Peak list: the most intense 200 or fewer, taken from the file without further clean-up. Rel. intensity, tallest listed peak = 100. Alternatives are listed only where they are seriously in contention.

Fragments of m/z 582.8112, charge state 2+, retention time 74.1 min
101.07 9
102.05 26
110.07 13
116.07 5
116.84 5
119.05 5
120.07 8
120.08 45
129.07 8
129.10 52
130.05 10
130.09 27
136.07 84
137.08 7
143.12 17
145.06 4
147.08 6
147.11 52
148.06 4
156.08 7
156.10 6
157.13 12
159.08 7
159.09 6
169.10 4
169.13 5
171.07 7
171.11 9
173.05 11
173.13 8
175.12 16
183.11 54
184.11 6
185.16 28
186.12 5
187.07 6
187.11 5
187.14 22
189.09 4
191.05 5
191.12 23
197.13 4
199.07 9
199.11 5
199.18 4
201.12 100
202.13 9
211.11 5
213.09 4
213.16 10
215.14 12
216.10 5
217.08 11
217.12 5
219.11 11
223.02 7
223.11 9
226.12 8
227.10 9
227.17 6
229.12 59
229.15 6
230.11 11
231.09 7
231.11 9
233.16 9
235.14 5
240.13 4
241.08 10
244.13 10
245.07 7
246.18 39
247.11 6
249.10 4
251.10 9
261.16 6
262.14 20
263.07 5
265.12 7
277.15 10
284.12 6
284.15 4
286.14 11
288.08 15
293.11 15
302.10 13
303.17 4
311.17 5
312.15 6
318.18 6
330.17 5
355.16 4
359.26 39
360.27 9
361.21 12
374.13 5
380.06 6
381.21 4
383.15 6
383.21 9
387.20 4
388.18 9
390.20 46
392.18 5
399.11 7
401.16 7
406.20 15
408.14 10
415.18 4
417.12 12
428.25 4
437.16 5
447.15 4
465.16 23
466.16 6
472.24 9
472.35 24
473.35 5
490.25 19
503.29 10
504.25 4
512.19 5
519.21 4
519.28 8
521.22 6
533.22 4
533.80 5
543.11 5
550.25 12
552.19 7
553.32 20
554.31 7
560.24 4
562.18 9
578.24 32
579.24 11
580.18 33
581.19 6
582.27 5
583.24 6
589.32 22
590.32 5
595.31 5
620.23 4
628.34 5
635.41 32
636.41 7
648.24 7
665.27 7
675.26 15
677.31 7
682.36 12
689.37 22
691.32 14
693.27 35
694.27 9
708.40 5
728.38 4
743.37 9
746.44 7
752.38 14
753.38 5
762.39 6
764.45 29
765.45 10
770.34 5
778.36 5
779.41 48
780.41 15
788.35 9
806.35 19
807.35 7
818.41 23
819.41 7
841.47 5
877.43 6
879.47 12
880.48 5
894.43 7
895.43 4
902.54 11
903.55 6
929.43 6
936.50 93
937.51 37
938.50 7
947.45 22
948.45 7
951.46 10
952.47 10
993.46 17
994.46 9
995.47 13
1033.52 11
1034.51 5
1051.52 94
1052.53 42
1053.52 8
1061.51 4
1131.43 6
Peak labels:
102.05  Imm-E
129.10  y1-H2O+
130.09  y1-NH3+
136.07  Imm-Y
137.08  Imm-Y isotope
147.11  y1+
201.12  a2+
202.13  a2+ isotope
211.11  b2-H2O+
229.12  b2+
229.15  y2-NH3+
246.18  y2+
286.14  b3+
288.08  int DGD
302.10  int GDE
359.26  y3+
360.27  y3+ isotope
383.15  b4-H2O+
388.18  int EYI-H2O
401.16  b4+
406.20  int EYI
408.14  int DEY
417.12  int DGDE
465.16  int GDEY
466.16  int GDEY isotope
472.35  y4+
473.35  y4+ isotope
512.19  b5-H2O+
519.28  int EYII
521.22  int DEYI
635.41  y5+
636.41  y5+ isotope
665.27  a6+
675.26  b6-H2O+
693.27  b6+
694.27  b6+ isotope
746.44  y6-H2O+
764.45  y6+
778.36  a7+
788.35  b7-H2O+
806.35  b7+
807.35  b7+ isotope
879.47  y7+
880.48  y7+ isotope
936.50  y8+
937.51  y8+ isotope
1033.52  y9-H2O+
1034.51  y9-H2O+ isotope
1051.52  y9+
1052.53  y9+ isotope
Proposed sequence: LDGDEYIIVK
Confidence: 99%
Elemental formula: C53H85N11O18
Organism: Blautia producta
Stretches of unproven order: none

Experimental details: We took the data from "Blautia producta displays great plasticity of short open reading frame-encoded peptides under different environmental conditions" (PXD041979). Sampled organism(s): Blautia producta ATCC 27340 = DSM 2950. These conditions combined YCFA or BHI medium, different pH values and supplements (yeast extract, short-chain fatty acids or LPS). Full proteomes and low-molecular-weight fractions (after acidic or basic depletion of large proteins) were analysed by bottom-up proteomics, and two conditions were also analysed by top-down proteomics. Proteins were proteolysed with trypsin. Fragmentation technique: HCD.